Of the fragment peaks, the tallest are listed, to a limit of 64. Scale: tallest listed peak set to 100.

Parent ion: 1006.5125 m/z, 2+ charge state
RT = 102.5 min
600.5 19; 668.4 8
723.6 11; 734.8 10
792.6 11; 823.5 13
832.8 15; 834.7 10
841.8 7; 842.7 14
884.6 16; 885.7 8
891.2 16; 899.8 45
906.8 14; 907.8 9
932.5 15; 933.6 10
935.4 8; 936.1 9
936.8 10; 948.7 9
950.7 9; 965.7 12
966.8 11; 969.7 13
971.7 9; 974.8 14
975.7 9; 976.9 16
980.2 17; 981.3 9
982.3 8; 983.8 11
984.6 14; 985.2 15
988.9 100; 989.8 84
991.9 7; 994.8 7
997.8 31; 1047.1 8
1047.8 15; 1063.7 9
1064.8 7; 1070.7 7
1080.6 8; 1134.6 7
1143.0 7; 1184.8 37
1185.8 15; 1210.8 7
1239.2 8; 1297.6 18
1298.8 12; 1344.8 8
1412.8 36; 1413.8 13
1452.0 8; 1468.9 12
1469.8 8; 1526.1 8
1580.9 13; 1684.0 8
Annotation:
y8: 932.5
y9 +D: 1047.8
y10 +H: 1184.8
y11 +L: 1297.6
y12 +D: 1412.8
y13 +L: 1526.1
y15 +GT: 1684.0
y15++: 842.7
y16++ +N: 899.8
b6: 600.5
b9 +DLH: 965.7
b10 +D: 1080.6
b13 +ELE: 1452.0
b14 +E: 1580.9
b9-NH3: 948.7
b10-NH3: 1063.7
prec-H2O++: 997.8
y8 isotope: 933.6
b10-NH3 isotope: 1064.8
y10 isotope: 1185.8
y11 isotope: 1298.8
y12 isotope: 1413.8
Proposed peptide: TINGTLDLHDELEETLAK
Estimated confidence: 99%
Next best: nothing close
Calculated monoisotopic mass: 2011.0110 Da | Backbone bonds with an ion: 10 of 17 | Taxon: Staphylococcus aureus | Measured neutral mass: 2011.010 Da | Residues whose order the peaks leave open: T1-I2, G4-T5, E11-E13, T15-K18

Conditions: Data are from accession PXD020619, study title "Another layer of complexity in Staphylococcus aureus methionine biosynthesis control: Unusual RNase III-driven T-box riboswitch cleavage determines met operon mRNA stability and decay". Organism: Staphylococcus aureus subsp. aureus str. Newman. For digestion, trypsin was used. The experiment used CID for fragmentation. MS2 resolution: low (0.5 m/z tolerance).